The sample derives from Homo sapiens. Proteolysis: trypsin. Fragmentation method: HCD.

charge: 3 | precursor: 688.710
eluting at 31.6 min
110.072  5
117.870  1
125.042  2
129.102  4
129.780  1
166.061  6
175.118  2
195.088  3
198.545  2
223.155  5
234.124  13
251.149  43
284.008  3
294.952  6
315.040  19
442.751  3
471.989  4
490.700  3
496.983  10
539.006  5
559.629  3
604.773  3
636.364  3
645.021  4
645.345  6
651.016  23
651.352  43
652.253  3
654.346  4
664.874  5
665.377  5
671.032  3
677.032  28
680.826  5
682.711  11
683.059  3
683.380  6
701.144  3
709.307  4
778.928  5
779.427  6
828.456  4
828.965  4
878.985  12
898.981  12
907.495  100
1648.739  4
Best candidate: LHGTVVEGRKIEVNNATAR
P(correct): 90%
Modifications: none
Elemental formula: C87H150N30O28
Cleavages seen: 8 of 18
Measured neutral mass: 2063.108 Da
Matched peaks:
110.072  5 (immonium H)
117.870  1 (?)
125.042  2 (?)
129.102  4 (?)
129.780  1 (?)
166.061  6 (?)
175.118  2 (y1)
195.088  3 (internal-HG)
198.545  2 (?)
223.155  5 (a2)
234.124  13 (?)
251.149  43 (b2)
284.008  3 (?)
294.952  6 (?)
315.040  19 (?)
442.751  3 (?)
471.989  4 (?)
490.700  3 (?)
496.983  10 (?)
539.006  5 (?)
559.629  3 (?)
604.773  3 (?)
636.364  3 (y11²⁺)
645.021  4 (?)
645.345  6 (?)
651.016  23 (y18³⁺)
651.352  43 (y18³⁺ M+1)
652.253  3 (?)
654.346  4 (?)
664.874  5 (y12²⁺)
665.377  5 (y12²⁺ M+1)
671.032  3 (?)
677.032  28 (?)
680.826  5 (?)
682.711  11 (precursor-H2O³⁺)
683.059  3 (?)
683.380  6 (?)
701.144  3 (?)
709.307  4 (?)
778.928  5 (y14²⁺)
779.427  6 (y14²⁺ M+1)
828.456  4 (y15²⁺)
828.965  4 (y15²⁺ M+1)
878.985  12 (y16²⁺)
898.981  12 (y17-NH3²⁺)
907.495  100 (y17²⁺)
1648.739  4 (?)